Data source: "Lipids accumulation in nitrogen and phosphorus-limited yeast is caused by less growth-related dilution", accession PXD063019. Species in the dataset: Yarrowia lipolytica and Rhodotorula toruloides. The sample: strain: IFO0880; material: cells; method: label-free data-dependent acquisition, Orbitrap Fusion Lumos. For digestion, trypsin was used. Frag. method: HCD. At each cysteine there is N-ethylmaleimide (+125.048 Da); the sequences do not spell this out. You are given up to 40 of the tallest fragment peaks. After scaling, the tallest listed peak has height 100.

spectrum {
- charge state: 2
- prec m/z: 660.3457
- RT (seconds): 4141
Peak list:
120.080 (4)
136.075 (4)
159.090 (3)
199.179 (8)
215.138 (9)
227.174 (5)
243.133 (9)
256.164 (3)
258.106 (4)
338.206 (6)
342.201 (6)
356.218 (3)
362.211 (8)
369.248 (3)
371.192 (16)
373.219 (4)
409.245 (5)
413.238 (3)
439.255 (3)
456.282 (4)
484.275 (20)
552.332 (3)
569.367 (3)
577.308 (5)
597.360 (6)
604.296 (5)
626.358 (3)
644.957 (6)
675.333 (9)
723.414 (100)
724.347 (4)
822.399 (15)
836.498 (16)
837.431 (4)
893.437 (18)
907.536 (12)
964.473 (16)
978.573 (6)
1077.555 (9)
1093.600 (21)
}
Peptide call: ELLAAFAAAEADK
Confidence in the match: secure
Chemical formula: C59H94N14O20; Error: -0.0 ppm; Neutral mass: 1318.677 Da; Order taken from the database: E1-L2, A8-K13
Interpreted peaks:
y(9) 893.437
y(10) 964.473
y(8) 822.399
b(2) 243.133
y(11) 1077.555
y(7) 675.333
a(2) 215.138
b(3)-H2O 338.206
y(6) 604.296
b(4)-H2O 409.245
F immonium 120.080
internal LLAA 369.248
internal LAA 256.164
b(3) 356.218
Probably co-isolated: ILDAALPPLGPSR (2+, m/z 660.39): b(2) 227.174, b(3) 342.201, b(4) 413.238, b(5) 484.275, b(6) 597.360, y(6) 626.358, y(7) 723.414, y(8) 836.498, y(9) 907.536, y(10) 978.573, y(11) 1093.600